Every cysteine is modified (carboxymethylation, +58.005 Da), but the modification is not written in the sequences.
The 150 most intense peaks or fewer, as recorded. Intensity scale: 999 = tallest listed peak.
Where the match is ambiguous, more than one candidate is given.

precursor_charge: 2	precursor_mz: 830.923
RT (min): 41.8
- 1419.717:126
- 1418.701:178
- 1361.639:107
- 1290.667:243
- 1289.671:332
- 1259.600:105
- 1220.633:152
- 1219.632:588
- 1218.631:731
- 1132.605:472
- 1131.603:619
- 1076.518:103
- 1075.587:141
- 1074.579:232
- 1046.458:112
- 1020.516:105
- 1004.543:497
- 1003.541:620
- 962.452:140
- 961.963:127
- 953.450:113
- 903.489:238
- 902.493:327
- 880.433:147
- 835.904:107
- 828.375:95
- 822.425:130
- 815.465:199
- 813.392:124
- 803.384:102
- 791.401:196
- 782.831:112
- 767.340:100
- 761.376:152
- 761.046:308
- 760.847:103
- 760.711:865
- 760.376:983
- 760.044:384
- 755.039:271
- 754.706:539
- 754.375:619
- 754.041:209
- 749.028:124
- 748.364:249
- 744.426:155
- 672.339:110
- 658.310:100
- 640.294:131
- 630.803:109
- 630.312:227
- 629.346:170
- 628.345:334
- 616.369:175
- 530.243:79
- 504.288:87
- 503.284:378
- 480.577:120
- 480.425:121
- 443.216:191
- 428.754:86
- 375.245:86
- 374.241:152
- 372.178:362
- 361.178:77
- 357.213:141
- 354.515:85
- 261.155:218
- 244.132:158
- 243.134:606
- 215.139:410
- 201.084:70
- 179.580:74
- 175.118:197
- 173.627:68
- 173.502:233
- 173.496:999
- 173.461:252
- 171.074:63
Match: LEEASGATSAQIELNK (confidence 0.99)
Chemical formula: C69H117N19O28; Intensity explained: 48%; Bond coverage: 13 of 15; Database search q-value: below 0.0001
Fragment matches: a2 (215.139), b2 (243.134), y2-NH3 (244.132), y2 (261.155), y3-NH3 (357.213), b3 (372.178), y3 (374.241), y3 M+1 (375.245), b4 (443.216), y4 (503.284), y4 M+1 (504.288), b5 (530.243), y5 (616.369), a7 (630.312), b7-H2O (640.294), b7 (658.310), y6 (744.426), y7 (815.465), b9-H2O (828.375), y8 (902.493), y8 M+1 (903.489), y9 (1003.541), y9 M+1 (1004.543), y10 (1074.579), y10 M+1 (1075.587), y11 (1131.603), y11 M+1 (1132.605), y12 (1218.631), y12 M+1 (1219.632), y12 M+2 (1220.633), y13 (1289.671), y13 M+1 (1290.667), y14 (1418.701)

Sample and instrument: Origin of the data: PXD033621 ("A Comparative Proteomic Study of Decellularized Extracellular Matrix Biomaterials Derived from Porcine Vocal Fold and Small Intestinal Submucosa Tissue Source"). Taxonomy: Sus scrofa. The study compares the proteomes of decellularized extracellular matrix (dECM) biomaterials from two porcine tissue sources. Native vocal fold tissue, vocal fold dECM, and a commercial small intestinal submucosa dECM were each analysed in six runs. Sample details: material: vocal fold; treatment: decellularized. The peptides come from proteins digested with trypsin. MS/MS acquired on Orbitrap Fusion.